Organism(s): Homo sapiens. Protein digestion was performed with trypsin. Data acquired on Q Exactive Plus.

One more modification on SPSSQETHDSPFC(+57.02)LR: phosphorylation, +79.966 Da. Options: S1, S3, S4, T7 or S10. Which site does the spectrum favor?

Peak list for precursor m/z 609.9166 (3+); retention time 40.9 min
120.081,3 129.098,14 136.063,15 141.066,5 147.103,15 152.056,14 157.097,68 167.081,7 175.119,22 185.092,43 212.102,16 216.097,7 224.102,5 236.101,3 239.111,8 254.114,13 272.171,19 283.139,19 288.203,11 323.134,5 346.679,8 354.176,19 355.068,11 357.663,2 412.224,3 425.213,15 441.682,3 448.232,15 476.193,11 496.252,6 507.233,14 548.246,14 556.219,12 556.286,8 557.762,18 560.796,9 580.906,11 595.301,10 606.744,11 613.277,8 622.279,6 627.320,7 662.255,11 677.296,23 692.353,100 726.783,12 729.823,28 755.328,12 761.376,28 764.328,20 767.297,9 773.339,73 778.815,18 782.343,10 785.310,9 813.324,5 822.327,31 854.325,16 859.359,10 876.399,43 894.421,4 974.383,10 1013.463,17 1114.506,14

The signal assigned to y8++ at 556.219, y6 at 859.359 and y7 at 974.383 is compatible with S10 and not with T7. With the modification on S10 there is a fit to y8++ at 556.219, y9++ at 606.744 and y7 at 974.383; with it on S4 there is not. The fragment evidence, y8++ at 556.219, y9++ at 606.744 and y12++ at 778.815, agrees with S10 but not with S3. site: S10 | peptide: SPSSQETHDS(+79.97)PFC(+57.02)LR.

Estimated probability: 99%
Peak identities: {"692.353": "y5", "773.339": "y13-H3PO4++", "157.097": "a2", "185.092": "b2", "876.399": "y7-H3PO4", "822.327": "y13++", "729.823": "y12-H3PO4++", "761.376": "y6-H3PO4", "175.119": "y1", "557.762": "y9-H3PO4++", "778.815": "y12++", "1013.463": "y8-H3PO4", "448.232": "y3", "1114.506": "y9-H3PO4", "507.233": "y8-H3PO4++", "254.114": "b3-H2O", "556.219": "y8++", "726.783": "y11-NH3++", "476.193": "b9-H2O++", "288.203": "y2", "662.255": "y10-H2O++", "580.906": "y14+++", "606.744": "y9++", "974.383": "y7", "859.359": "y6", "595.301": "y4", "346.679": "y5++", "167.081": "b2-H2O", "216.097": "int SQ", "622.279": "y10-H3PO4++", "813.324": "y13-H2O++", "120.081": "imm F"}